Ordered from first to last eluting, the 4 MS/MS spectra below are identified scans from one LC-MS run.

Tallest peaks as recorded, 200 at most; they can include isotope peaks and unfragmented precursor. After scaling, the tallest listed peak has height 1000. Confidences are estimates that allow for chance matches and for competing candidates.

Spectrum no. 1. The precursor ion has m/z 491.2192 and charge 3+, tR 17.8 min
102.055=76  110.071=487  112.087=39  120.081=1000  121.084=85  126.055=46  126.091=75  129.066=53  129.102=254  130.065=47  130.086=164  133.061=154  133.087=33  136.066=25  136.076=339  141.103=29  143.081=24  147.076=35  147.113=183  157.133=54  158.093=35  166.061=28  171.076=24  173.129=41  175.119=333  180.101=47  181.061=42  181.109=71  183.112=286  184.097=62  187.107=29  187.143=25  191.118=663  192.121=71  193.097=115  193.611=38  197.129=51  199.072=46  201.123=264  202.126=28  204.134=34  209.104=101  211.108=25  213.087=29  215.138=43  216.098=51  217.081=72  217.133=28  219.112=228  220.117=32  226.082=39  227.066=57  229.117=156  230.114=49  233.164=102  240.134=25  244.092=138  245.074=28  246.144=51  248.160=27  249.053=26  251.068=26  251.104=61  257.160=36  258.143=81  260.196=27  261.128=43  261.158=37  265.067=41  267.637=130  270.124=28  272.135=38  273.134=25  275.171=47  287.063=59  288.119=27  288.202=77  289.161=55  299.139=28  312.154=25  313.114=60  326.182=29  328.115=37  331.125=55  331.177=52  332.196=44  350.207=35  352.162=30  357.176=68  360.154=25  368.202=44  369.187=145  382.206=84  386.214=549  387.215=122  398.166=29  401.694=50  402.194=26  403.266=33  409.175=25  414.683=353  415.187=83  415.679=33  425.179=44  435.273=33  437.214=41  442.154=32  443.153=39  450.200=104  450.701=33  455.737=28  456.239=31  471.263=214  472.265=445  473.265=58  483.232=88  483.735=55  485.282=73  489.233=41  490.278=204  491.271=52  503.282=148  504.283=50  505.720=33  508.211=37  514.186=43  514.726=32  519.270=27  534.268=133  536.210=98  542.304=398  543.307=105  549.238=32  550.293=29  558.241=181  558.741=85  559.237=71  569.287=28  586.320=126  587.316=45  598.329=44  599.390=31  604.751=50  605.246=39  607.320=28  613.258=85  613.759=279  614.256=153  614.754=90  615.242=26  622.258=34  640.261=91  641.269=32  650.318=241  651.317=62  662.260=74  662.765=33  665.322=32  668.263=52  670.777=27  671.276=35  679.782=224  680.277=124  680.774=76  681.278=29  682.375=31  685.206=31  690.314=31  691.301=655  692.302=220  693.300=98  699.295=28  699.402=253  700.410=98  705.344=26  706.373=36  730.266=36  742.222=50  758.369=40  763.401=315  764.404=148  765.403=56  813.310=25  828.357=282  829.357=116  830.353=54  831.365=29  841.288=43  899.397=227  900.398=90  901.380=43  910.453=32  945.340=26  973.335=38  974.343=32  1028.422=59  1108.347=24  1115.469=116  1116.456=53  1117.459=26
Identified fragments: y6 691.301; y3 386.214; H immonium 110.071; y5 542.304; y7^2+ 414.683; y1 175.119; y7 828.357; y11-17^2+ 613.759; a2 201.123; y8 899.397; y12^2+ 679.782; y6 isotope 692.302; y10^2+ 558.241; b2 229.117; y11-17^2+ isotope 614.256; y3-17 369.187; y12^2+ isotope 680.277; y3 isotope 387.215; y10 1115.469; y7 isotope 829.357; y5 isotope 543.307; y8^2+ 450.200; y6 2nd isotope 693.300; b12-18^2+ 640.261; y8 isotope 900.398; y11-17^2+ 2nd isotope 614.754; y11-18^2+ 613.258; y10^2+ isotope 558.741; y7^2+ isotope 415.187; y12^2+ 2nd isotope 680.774; E immonium 102.055; y4 485.282; b3 357.176; internal DQS-18 313.114; internal DQS 331.125; y2 289.161; y7 2nd isotope 830.353; y3-18 368.202; internal SEAH 425.179; internal HC[+45.9877]GV 443.153; R-17 immonium 112.087; y3^2+ 193.611; y2-17 272.135; y1-17 158.093; y12-18^2+ isotope 671.276; y9-18^2+ 505.720; y8^2+ isotope 450.701; y10-18^2+ 549.238; y9^2+ 514.726; y12^2+ 3rd isotope 681.278; a2 isotope 202.126; y12-18^2+ 670.777; internal SEA 288.119; b2-18 211.108
Call: LDQSEAHC[+45.9877]GVPNR (probable, 90%)
Protein match: Larval serum protein 2 (Lsp2, Q24388)
Protein's organism: Drosophila melanogaster

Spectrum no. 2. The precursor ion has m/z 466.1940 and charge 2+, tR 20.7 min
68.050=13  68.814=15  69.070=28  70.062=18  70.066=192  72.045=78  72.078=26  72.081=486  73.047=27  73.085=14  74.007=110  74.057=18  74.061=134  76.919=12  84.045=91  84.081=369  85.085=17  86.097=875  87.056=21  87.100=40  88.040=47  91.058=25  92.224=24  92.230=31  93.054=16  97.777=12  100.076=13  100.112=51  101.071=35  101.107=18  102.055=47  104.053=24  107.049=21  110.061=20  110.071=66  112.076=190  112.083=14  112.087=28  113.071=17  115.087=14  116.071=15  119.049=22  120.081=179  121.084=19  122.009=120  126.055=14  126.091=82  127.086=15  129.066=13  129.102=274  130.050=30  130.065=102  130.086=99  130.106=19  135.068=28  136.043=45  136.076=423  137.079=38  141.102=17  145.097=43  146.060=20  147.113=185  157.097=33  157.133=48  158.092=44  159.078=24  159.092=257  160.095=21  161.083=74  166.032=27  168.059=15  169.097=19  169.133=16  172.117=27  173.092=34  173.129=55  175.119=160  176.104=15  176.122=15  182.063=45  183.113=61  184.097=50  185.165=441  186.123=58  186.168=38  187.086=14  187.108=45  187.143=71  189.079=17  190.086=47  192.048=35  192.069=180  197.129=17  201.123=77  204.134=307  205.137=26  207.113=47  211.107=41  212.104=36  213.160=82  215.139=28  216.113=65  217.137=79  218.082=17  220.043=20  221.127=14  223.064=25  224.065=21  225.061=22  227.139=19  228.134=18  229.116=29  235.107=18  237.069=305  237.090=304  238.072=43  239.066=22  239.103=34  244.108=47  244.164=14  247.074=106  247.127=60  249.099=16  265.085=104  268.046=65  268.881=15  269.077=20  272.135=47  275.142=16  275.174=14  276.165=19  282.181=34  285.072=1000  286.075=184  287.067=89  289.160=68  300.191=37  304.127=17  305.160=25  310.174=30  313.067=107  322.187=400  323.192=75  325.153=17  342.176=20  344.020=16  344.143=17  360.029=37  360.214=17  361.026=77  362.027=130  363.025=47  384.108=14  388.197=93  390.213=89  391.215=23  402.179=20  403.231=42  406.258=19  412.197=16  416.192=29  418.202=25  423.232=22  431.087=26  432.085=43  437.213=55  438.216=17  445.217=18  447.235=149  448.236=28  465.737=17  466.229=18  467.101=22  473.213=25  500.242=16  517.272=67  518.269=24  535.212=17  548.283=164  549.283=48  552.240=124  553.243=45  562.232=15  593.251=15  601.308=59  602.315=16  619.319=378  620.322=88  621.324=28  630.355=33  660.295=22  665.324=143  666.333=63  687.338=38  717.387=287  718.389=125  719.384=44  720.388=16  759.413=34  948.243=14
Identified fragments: a2 285.072; Y immonium 136.076; y6 619.319; K-17 immonium 84.081; y2 204.134; y1-18 129.102; W immonium 159.092; y1 147.113; a2 isotope 286.075; y5 548.283; y4 447.235; T immonium 74.061; a1 122.009; b2 313.067; y1-17 130.086; y3 390.213; y6 isotope 620.322; y6-18 601.308; y2-18 186.123; y5 isotope 549.283; y2-17 187.108; Y immonium isotope 137.079; internal ATGW 416.192; y4 isotope 448.236; y6 2nd isotope 621.324; y2 isotope 205.137; y3 isotope 391.215; W immonium isotope 160.095; internal TGWG 402.179; K immonium 101.107; K-17 immonium isotope 85.085; y6-18 isotope 602.315; b3 384.108
Call: C[+45.9877]YATGWGK (probable, 90%)
Protein match: Phenoloxidase-activating factor 2 (Sph35, Q86PE8)
Protein's organism: Drosophila melanogaster

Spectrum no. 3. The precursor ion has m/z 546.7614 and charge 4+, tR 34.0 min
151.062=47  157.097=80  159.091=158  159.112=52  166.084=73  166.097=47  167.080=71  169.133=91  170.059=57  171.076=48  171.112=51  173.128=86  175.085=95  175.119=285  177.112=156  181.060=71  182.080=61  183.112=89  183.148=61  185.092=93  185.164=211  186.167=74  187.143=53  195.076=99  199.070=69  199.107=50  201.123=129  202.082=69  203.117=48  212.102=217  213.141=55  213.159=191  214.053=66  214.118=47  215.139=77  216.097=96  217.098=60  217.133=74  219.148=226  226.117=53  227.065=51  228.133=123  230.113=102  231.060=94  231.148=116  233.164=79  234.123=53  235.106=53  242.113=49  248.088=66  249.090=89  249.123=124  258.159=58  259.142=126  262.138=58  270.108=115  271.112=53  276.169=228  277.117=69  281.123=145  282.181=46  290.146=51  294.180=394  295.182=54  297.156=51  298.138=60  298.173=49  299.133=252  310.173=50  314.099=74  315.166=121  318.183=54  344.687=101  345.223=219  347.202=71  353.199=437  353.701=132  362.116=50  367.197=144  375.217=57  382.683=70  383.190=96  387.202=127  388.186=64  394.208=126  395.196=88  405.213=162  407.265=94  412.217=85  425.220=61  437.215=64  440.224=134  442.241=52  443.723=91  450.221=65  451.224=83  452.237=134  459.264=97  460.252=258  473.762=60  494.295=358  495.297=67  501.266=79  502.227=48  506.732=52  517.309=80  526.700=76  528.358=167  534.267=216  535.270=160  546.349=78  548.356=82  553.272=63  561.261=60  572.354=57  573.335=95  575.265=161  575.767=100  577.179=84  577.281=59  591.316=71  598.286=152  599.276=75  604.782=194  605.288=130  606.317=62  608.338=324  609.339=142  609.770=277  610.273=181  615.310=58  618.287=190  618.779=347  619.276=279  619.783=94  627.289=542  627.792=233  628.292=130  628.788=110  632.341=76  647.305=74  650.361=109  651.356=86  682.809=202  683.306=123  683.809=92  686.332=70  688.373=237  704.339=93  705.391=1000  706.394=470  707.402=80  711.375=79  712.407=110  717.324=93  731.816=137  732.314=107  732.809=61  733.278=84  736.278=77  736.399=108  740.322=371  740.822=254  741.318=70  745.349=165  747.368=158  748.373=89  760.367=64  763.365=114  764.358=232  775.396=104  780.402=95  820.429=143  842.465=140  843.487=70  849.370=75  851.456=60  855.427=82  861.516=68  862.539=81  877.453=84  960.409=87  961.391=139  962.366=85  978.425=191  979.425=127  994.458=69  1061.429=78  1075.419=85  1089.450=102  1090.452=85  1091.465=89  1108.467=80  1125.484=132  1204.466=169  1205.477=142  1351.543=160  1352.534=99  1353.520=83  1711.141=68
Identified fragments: y6 705.391; y6 isotope 706.394; y6^2+ 353.199; y2 294.180; b12^2+ 740.322; y4 494.295; b10^2+ 618.779; y5 608.338; b10^2+ isotope 619.276; b10-18^2+ 609.770; b12^2+ isotope 740.822; internal PNS 299.133; y6-17 688.373; b2 276.169; b11^2+ 682.809; b10-18^2+ isotope 610.273; b3 405.213; b9^2+ 575.265; b6 747.368; internal PNS-18 281.123; y7 820.429; y5 isotope 609.339; b12-17^2+ 731.816; b7^2+ 452.237; y6^2+ isotope 353.701; b3-18 387.202; b2-17 259.142; b11^2+ isotope 683.306; internal NSL 315.166; b12-17^2+ isotope 732.314; y6-17^2+ 344.687; b9^2+ isotope 575.767; y3 407.265; b10^2+ 2nd isotope 619.783; b11^2+ 2nd isotope 683.809; b7-17^2+ 443.723; b6 isotope 748.373; internal PNSL 412.217; y6 2nd isotope 707.402; b4-17 501.266; b5 632.341; y5-17 591.316; b12^2+ 2nd isotope 741.318; y4 isotope 495.297; b3-17 388.186; b12-17^2+ 2nd isotope 732.809; b2-18 258.159; b5-17 615.310; y2 isotope 295.182; internal NSL-18 297.156
Call: KFELNDRPC[+45.9877]SQDPNSLFK (probable, 90%)
Protein match: Galactose-specific C-type lectin, isoform A (Lectin-galC1, Q9VIX1)
Protein's organism: Drosophila melanogaster

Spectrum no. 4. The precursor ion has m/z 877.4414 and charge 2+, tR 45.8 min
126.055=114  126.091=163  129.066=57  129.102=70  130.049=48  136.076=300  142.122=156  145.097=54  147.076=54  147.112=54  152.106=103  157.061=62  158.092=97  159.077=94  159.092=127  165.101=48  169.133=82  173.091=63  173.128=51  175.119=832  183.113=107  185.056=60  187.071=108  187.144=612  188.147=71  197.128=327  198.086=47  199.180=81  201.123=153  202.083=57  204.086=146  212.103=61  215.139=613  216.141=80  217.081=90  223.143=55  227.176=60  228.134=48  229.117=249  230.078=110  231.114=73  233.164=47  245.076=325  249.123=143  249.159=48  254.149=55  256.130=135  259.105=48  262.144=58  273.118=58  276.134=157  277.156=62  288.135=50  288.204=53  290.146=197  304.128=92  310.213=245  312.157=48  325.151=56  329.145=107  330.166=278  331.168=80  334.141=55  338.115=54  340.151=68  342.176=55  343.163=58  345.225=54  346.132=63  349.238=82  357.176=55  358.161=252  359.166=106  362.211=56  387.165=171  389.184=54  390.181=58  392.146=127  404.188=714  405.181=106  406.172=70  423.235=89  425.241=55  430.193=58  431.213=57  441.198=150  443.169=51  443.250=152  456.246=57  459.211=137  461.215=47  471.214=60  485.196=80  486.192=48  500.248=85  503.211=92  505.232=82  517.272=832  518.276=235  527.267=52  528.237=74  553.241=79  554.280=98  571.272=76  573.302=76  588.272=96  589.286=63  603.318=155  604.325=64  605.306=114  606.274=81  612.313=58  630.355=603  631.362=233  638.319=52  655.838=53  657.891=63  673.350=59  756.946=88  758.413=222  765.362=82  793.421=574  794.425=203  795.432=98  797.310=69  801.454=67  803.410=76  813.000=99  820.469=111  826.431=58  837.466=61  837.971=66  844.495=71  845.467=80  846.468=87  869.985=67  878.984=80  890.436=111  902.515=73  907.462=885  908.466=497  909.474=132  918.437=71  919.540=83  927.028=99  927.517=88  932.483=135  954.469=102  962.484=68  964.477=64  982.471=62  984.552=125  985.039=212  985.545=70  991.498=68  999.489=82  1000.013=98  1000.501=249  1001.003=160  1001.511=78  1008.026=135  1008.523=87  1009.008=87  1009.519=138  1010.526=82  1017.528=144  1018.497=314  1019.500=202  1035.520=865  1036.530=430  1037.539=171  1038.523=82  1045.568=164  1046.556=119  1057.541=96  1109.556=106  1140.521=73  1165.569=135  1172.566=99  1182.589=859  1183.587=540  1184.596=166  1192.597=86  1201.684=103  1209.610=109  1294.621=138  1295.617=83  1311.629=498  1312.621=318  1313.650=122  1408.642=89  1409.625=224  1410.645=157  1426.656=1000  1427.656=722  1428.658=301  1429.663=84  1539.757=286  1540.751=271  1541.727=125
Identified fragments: y11 1426.656; y7 907.462; y8 1035.520; y9 1182.589; y1 175.119; y4 517.272; y11 isotope 1427.656; y3 404.188; b2 215.139; a2 187.144; y5 630.355; y6 793.421; y9 isotope 1183.587; y10 1311.629; y7 isotope 908.466; y8 isotope 1036.530; b2-18 197.128; internal DE 245.076; y10 isotope 1312.621; y8-17 1018.497; y11 2nd isotope 1428.658; Y immonium 136.076; internal TID 330.166; internal IDE 358.161; internal ID 229.117; b3-18 310.213; y4 isotope 518.276; y5 isotope 631.362; y11-17 1409.625; y6 isotope 794.425; y8-17 isotope 1019.500; y2 290.146; y3-17 387.165; y8 2nd isotope 1037.539; y9 2nd isotope 1184.596; internal FQ 276.134; internal ID-28 201.123; b4 443.250; internal TIDE 459.211; y9-17 1165.569; y7 2nd isotope 909.474; internal DEF 392.146; y7-17 890.436; internal ND 230.078; internal IDE isotope 359.166; b5-18 554.280; y6 2nd isotope 795.432; y1-17 158.092; internal DE-28 217.081; y11-18 1408.642; y4-17 500.248; y11 3rd isotope 1429.663; internal IDEF 505.232; internal II-28 199.180; b2 isotope 216.141; internal TID isotope 331.168; internal FQNY 553.241; a2 isotope 188.147; internal QNY 406.172; internal IDE-18 340.151; internal YI 277.156; internal II 227.176; internal IND 343.163; y2-17 273.118; internal IIND 456.246; internal ND-28 202.083; b4-18 425.241; internal TID-18 312.157; internal IN 228.134; internal YI-28 249.159
Call: LTIDEFQNYIINDR (secure, 99%)
Modifications: none
Molecular formula: C78H120N20O26
Theoretical neutral mass: 1752.8683 Da
Precursor mass error: -0.0 ppm
Matched intensity: 62%
Protein match: Tiggrin (Tig, Q9VMD9)
Protein's organism: Drosophila melanogaster

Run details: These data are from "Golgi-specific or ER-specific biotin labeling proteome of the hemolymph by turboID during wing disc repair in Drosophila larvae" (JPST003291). Sample: Drosophila melanogaster. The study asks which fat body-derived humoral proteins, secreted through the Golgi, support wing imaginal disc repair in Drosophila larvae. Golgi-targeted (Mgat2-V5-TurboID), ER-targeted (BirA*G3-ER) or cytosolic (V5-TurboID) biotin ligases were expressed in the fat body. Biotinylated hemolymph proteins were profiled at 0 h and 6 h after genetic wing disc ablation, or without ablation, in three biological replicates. Sample conditions: material: larval hemolymph; genotype: fat body Mgat2-V5-TurboID (Golgi-targeted); treatment: wing disc ablation. Digestion of the proteins employed trypsin. MS instrument: Q Exactive | fragmentation: HCD.